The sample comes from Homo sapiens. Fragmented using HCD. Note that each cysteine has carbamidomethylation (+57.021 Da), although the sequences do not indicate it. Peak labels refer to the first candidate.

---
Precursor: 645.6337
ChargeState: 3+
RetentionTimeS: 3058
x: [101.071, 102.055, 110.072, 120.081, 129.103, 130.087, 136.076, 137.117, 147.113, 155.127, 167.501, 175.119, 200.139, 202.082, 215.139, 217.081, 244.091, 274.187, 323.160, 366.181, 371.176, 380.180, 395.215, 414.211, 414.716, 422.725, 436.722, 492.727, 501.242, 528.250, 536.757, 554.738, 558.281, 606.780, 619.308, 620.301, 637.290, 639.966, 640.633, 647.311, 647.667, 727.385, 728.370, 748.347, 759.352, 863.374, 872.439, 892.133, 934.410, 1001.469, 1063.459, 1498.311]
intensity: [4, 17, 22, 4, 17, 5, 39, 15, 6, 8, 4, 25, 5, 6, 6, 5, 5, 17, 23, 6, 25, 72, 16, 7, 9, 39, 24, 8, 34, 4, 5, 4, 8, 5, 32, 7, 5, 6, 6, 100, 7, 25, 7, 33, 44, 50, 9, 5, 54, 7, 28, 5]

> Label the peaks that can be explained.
{"175.119": "y1", "274.187": "y2", "619.308": "y5", "748.347": "y6", "863.374": "y7", "934.410": "y8", "1063.459": "y9", "395.215": "b3", "558.281": "b4", "323.160": "b5 2+", "759.352": "b6", "380.180": "b6 2+", "872.439": "b7", "436.722": "b7 2+", "1001.469": "b8", "501.242": "b8 2+", "536.757": "b9 2+", "371.176": "b6-H2O 2+", "492.727": "b8-NH3 2+", "528.250": "b9-NH3 2+", "202.082": "internal SN", "217.081": "internal ES", "102.055": "Imm-E", "110.072": "Imm-H", "136.076": "Imm-Y"}

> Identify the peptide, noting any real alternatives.
RTHYSNIEAN[Deamidated]ESEEVR (confident)

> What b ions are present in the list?
b3, b4, b5, b6, b7, b8 and b9.

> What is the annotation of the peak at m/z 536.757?
The peak at m/z 536.757 is assigned to b9 2+, which represents the first 9 residues (RTHYSNIEA), charge 2+.

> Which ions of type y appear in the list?
y1, y2, y5, y6, y7, y8 and y9.

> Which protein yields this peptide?
Calpain small subunit 1 (CAPNS1, P04632), residues 84 to 99.